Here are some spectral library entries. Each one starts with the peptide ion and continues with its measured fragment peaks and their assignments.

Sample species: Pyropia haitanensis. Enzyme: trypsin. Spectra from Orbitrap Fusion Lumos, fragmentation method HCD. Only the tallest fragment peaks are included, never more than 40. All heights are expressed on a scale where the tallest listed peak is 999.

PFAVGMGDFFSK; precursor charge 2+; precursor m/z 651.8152
118.1249 63
120.0802 229 Imm-F
120.8997 63
125.8973 83
129.1013 229 y1-H2O
136.0751 125
147.1127 133 y1
169.0971 112
171.1112 138
178.2132 437
178.2513 179
217.1338 999 a2
234.1462 189 y2
245.1287 779 b2
316.1671 739 b3
359.0323 133
381.2185 215 y3
480.2452 129
517.3413 126
528.2837 190 y4
700.3281 215 y6
784.4838 217
831.3888 171
883.5513 130
888.3984 980 y8
987.4743 430 y9
988.4438 239
1058.5017 659 y10
1205.5773 281 y11
Confidence: near certain, 99%

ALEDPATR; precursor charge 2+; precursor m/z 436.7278
120.0808 131
157.1338 497 a2
158.0927 30 y1-NH3
175.0866 65
175.1194 137 y1
185.1287 159 b2
197.1290 69
215.1394 199 int. LE-CO
217.0964 39
222.6318 68 y4++
235.1082 498
243.1351 68 int. LE
259.1414 30 y2-NH3
262.1515 37
263.1036 27
276.1674 111 y2
390.2100 99
405.2090 67
407.1882 42
407.6790 26
427.2336 52 y4-NH3
428.2074 37
444.2572 999 y4
488.2495 32
501.2443 74
518.2652 194
545.2681 408
552.2415 28
559.2862 139 y5
609.2661 200
630.3597 47
631.3515 260
670.3156 47 y6-H2O
688.3256 285 y6
695.3114 36
702.3217 27
791.3798 54
792.3558 26
834.3884 29
851.4177 62
Confidence: near certain, 99%